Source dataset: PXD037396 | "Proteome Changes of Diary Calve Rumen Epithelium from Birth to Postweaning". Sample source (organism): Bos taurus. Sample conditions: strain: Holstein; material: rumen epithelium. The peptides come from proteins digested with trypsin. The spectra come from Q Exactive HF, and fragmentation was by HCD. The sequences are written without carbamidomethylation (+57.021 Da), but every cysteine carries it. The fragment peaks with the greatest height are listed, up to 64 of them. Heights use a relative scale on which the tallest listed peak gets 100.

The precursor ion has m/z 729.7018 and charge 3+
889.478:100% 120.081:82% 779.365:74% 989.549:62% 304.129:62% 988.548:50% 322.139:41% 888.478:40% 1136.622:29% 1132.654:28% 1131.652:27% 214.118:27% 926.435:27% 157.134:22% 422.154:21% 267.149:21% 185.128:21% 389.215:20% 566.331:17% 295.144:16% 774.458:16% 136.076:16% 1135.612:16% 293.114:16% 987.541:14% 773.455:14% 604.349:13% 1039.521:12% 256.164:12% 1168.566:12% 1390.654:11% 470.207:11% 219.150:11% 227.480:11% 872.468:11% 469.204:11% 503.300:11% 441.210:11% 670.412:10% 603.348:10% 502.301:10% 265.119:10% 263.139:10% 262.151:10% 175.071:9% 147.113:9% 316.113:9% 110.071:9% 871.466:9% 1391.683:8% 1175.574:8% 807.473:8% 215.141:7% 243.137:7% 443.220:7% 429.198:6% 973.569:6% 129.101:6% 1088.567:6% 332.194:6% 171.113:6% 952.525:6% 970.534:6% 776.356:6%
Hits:
* ALALDEAISQSAQITEFHDK (90%)
Elemental formula: C95H151N25O34 | Calculated mass: 2186.0855 Da | Share of listed intensity explained: 16% | Bond coverage: 6 of 19 | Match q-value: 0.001 | Organism: Bos taurus
Ion assignments:
110.07 immonium H
120.08 immonium F
129.10 y1-H2O+
147.11 y1+
157.13 a2+
185.13 b2+
256.16 b3+
265.12 y4-NH3++
776.36 y6+
1175.57 y10+
1390.65 y12+